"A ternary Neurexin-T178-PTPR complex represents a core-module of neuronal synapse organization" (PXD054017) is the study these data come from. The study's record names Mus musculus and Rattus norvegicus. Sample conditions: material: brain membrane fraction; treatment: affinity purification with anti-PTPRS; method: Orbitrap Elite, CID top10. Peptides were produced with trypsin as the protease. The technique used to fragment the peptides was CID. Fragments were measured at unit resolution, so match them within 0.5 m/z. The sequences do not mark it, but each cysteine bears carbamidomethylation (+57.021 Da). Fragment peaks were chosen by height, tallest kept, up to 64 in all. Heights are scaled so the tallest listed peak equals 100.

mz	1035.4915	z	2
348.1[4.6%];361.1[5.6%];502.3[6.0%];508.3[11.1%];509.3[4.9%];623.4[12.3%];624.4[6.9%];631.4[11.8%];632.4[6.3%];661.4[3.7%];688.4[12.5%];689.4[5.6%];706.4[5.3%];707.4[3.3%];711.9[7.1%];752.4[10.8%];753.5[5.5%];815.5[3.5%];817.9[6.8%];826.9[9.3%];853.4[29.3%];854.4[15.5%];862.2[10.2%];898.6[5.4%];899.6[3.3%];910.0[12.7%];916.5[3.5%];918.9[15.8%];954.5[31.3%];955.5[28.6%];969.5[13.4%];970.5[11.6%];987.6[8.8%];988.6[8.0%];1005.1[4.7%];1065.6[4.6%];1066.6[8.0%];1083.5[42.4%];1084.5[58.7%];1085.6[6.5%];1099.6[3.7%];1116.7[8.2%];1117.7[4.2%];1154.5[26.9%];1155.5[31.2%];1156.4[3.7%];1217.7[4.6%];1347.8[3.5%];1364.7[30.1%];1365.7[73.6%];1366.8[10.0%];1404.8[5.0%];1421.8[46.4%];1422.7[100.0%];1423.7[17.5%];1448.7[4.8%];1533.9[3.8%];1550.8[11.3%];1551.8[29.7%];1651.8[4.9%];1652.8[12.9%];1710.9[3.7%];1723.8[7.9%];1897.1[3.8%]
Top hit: AYIATQ[+0.9840]GPLAETTEDFWR (0.95)
Mods: deamidation on Q6; Formula: C94H136N22O31; Calculated monoisotopic mass: 2068.9742 Da; Mass error: -2.8 ppm; Bonds covered: 14 of 17; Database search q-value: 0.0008; Precursor neutral mass: 2068.968 Da; Stretches of unproven order: A1-Y2, P8-L9, W17-R18
Fragment matches:
1421.8 → y(12)
1083.5 → y(8)
954.5 → y(7)
1364.7 → y(11)
853.4 → y(6)
1154.5 → y(9)
918.9 → y(16)²⁺
854.4 → y(6) isotope
969.5 → b(10)-H2O
688.4 → b(7)-H2O
623.4 → y(4)
631.4 → b(6)-H2O
1550.8 → y(13)
508.3 → y(3)
752.4 → y(5)
862.2 → y(15)²⁺
826.9 → y(14)²⁺
987.6 → b(10)
1116.7 → b(11)
1066.6 → y(8)-NH3
502.3 → b(5)-H2O
361.1 → y(2)
753.5 → y(5) isotope
898.6 → b(9)-H2O
706.4 → b(7)
1404.8 → y(12)-NH3
1651.8 → y(14)
509.3 → y(3) isotope
348.1 → b(3)
1217.7 → b(12)
1065.6 → y(8)-H2O
1117.7 → b(11) isotope
1099.6 → b(11)-NH3
916.5 → b(9)
1347.8 → y(11)-NH3